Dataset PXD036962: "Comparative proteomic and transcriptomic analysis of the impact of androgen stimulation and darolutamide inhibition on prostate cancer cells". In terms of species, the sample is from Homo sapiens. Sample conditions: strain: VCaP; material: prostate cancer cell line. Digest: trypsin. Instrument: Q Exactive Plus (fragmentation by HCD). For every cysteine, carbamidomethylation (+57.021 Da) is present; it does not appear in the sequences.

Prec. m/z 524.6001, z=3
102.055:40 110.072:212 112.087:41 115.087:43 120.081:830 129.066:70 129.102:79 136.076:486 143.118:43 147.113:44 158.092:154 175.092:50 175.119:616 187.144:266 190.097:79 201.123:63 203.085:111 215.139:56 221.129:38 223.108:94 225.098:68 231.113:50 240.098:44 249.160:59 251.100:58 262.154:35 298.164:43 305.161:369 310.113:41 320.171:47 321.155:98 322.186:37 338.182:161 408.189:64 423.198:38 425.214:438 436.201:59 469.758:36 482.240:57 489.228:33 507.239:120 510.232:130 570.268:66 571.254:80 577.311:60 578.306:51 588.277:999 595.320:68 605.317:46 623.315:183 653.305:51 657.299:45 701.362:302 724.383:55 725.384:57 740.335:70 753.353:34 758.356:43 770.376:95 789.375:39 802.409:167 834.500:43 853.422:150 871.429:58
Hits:
1) LSHN(+0.98)GIFTLYSYR	95%
Cleavages seen: 9 of 12
From protein: Presequence protease, mitochondrial (PITRM1, Q5JRX3)
Taxon: Homo sapiens
Marked peaks:
110.072: H immonium
112.087: R-NH3 immonium
120.081: F immonium
136.076: Y immonium
158.092: y1-NH3
175.119: y1
187.144: int. TL-CO
201.123: b2
215.139: int. TL
223.108: int. YS-CO
225.098: int. SH
251.100: int. YS
310.113: int. HN(+0.98)G
320.171: b3-H2O
321.155: y2-NH3
338.182: b3
408.189: y3-NH3
423.198: int. HN(+0.98)GI
425.214: y3
510.232: b5
570.268: y4-H2O
571.254: y4-NH3
588.277: y4
595.320: a6
623.315: b6
701.362: y5
753.353: b7-NH3
770.376: b7
802.409: y6
853.422: b8-H2O
871.429: b8